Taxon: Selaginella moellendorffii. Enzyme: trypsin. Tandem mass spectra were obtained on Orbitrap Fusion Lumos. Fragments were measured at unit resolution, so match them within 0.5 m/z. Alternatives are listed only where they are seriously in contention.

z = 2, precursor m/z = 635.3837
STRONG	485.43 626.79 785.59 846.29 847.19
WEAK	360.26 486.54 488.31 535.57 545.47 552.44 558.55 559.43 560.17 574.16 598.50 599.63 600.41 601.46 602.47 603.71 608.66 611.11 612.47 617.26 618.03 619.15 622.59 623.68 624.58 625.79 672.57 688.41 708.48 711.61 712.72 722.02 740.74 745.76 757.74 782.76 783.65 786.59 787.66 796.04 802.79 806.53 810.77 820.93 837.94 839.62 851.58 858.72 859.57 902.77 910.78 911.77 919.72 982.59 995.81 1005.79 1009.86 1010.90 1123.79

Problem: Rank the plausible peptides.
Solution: M[+15.9949]LVQALLPLQK (very high, 99%)

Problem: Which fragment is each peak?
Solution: [(485.43, "y4"), (785.59, "b7"), (626.79, "precursor-H2O²⁺"), (910.78, "y8"), (786.59, "b7 iso1"), (1009.86, "y9"), (598.50, "y5"), (782.76, "y7"), (486.54, "y4 iso1"), (360.26, "b3"), (711.61, "y6"), (911.77, "y8 iso1"), (672.57, "b6"), (1010.90, "y9 iso1"), (712.72, "y6 iso1"), (559.43, "b5"), (599.63, "y5 iso1"), (488.31, "b4"), (1123.79, "b10"), (995.81, "b9")]

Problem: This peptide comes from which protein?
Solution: non-specific serine/threonine protein kinase (SELMODRAFT_103506, D8RWQ7), residues 270 to 280.

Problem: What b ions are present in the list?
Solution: b3, b4, b5, b6, b7, b9 and b10.